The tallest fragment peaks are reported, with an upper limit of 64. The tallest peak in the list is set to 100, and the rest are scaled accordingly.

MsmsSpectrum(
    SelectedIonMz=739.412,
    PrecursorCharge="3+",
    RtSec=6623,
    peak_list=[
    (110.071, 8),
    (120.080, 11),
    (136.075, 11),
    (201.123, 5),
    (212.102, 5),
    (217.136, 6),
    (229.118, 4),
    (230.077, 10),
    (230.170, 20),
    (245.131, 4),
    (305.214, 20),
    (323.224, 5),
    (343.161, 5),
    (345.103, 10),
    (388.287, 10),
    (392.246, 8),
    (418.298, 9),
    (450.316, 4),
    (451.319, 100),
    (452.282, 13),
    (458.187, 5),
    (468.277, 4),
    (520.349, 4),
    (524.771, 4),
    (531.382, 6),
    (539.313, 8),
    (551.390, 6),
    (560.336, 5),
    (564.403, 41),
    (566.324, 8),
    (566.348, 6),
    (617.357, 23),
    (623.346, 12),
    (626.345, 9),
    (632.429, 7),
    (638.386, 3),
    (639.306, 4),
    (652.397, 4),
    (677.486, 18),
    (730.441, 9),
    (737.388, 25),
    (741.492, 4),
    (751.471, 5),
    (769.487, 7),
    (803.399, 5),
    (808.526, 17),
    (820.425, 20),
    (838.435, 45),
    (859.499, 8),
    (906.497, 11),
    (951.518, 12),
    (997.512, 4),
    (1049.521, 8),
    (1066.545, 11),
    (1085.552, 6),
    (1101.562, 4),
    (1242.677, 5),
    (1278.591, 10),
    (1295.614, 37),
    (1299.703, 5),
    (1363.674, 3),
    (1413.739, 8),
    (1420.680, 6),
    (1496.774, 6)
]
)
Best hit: (+304.21)-FNGNTLDNDIMLIK(+304.21)
Assignment confidence: 0.99
Competing matches: none
Share of listed intensity explained: 63%
Cleavages seen: 12 of 13
Protein match: Trypsin (P00761)
Residues: 84-97
Taxon: Sus scrofa
Observed mass: 2215.214 Da
Specificity: one end was not made by the enzyme
Order not shown by the fragments: N8-D9
Fragment ions: 451.319 -> y1, 838.435 -> b5, 564.403 -> y2, 1295.614 -> b9, 737.388 -> b4, 305.214 -> tag ion, 820.425 -> b5-H2O, 677.486 -> y3, 808.526 -> y4, 452.282 -> b1, 951.518 -> b6, 623.346 -> b3, 1066.545 -> b7, 120.080 -> imm(F), 230.077 -> DN internal, 1278.591 -> b9-NH3, 345.103 -> DND internal, 1049.521 -> b7-NH3, 566.324 -> b2, 217.136 -> IM-CO internal, 458.187 -> LDND internal, 343.161 -> LDN internal, 201.123 -> LD-CO internal, 229.118 -> LD internal, 245.131 -> IM internal

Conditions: The biological source of the sample is Mus musculus. Recorded for this sample: material: chondrocytes; extract: total protein (unenriched); fraction: 09. Proteins were cut into peptides with trypsin. The peptides were measured on Orbitrap Fusion Lumos.